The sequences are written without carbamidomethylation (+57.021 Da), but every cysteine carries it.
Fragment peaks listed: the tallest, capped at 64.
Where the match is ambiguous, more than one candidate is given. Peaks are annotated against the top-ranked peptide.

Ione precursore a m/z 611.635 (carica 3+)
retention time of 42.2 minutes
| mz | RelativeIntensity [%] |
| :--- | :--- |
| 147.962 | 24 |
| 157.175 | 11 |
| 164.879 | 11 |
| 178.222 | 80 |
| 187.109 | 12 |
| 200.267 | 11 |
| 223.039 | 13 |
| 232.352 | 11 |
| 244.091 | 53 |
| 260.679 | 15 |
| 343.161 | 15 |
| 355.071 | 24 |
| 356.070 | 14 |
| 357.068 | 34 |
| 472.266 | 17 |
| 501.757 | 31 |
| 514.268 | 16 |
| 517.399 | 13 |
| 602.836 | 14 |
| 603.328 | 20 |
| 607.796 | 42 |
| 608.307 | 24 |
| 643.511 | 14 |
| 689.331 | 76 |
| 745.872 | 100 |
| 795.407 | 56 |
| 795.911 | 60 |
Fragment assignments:
y7++	501.757
y9++	607.796
y10++	689.331
y11++	745.872
y12++	795.407
b2	244.091
b3	343.161
y12++ M+1	795.911
Candidate: DQVIYPDGREDQK(gg)R
Estimated confidence: good, 90%
Mods: a diglycine remnant of ubiquitin on K13 | Calculated mass: 1831.8813 Da | Cleavages seen: 5 of 13 | Protein match: ATP-binding cassette sub-family D member 3 (ABCD3, P28288) | Organism: Homo sapiens | Neutral mass: 1831.883 Da | Stretches of unproven order: D1-Q2, P6-D7, G8-R14

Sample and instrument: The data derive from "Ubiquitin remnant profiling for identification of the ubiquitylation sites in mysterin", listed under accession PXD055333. Organism(s): Homo sapiens. Sample details: strain: HEK293T; material: cells; genotype: mysterin RZ finger mutant (H4509A) overexpression; extract: K-ε-GG ubiquitin remnant peptide enrichment. Peptides were generated by digestion with trypsin. Acquisition details: instrument Orbitrap Fusion Lumos, fragmentation HCD.